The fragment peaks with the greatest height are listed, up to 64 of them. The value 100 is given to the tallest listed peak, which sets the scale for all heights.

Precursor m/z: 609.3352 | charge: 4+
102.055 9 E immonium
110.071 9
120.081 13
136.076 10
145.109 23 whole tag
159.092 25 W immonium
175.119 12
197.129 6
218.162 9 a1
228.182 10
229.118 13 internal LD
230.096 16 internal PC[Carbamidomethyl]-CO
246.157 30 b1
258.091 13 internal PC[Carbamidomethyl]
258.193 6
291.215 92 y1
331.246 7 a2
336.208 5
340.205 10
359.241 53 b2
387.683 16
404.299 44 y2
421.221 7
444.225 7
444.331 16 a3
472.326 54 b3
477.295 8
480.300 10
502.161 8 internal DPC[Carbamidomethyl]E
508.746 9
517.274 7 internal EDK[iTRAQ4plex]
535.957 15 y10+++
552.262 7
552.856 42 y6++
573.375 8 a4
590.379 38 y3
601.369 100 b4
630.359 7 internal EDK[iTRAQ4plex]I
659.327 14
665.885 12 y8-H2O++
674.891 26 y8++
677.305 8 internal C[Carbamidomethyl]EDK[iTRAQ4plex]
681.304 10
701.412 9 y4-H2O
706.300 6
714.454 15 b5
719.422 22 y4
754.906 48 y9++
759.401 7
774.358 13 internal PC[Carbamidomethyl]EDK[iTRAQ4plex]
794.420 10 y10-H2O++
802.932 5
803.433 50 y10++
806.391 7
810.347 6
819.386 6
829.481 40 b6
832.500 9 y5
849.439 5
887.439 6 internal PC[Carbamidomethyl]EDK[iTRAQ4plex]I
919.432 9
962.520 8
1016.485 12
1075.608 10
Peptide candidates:
* [iTRAQ4plex]-TILELDPC[Carbamidomethyl]EDK[iTRAQ4plex]IEWIK[iTRAQ4plex] [0.99]
Chemical formula: C102[13C]9H180N23[15N]3O32S
Monoisotopic mass: 2433.3191 Da
Explained intensity: 78%
Bond coverage: 14 of 15
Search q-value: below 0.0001
Source protein: Ropporin-1-like protein (Ropn1l, Q9EQ00)
Position in protein: 113-128
Taxon: Mus musculus
Neutral mass: 2433.312 Da
Residues the ladder does not order: E9-D10

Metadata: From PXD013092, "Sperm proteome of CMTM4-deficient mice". Biological source: Mus musculus. Conditions of this sample: material: sperm; itraq mix: Cmtm4 knockout and wild type. Proteolytic enzyme: trypsin. The spectra were recorded on Q Exactive.